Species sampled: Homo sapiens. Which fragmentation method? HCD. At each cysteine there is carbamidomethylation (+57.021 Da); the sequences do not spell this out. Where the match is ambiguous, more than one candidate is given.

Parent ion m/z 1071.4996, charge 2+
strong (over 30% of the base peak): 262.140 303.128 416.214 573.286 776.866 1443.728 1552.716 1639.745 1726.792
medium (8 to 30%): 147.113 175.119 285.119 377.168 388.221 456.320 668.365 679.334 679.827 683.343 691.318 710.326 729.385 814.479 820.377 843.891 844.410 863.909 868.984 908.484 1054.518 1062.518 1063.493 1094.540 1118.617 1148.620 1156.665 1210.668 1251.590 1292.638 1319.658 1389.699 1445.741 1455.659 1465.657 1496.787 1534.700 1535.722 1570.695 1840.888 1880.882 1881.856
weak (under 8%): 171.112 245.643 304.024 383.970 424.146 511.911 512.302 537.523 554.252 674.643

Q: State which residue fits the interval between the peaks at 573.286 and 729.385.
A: The gap amounts to 156.099; the matching residue is arginine (R) at residue mass 156.101.

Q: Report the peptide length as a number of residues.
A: 19 amino acid residues.

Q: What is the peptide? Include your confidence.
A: SSQLSSPGFCNTFRPVDDK
Confidence: secure

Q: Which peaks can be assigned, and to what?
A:
y(1) 147.113
y(2) 262.140
y(3) 377.168
y(5) 573.286
y(6) 729.385
y(10) 1251.590
y(12) 1455.659
y(13) 1552.716
y(13) 2+ 776.866
y(14) 1639.745
y(14) 2+ 820.377
y(15) 1726.792
y(15) 2+ 863.909
b(3) 303.128
b(4) 416.214
b(17) 1880.882
y(11)-NH3 2+ 691.318
y(13)-H2O 1534.700
y(13)-NH3 1535.722
b(3)-H2O 285.119
a(4) 388.221

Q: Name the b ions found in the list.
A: b3, b4 and b17.

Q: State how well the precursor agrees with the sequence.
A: m/z (calc) = 1071.4997; error = -0.1 ppm.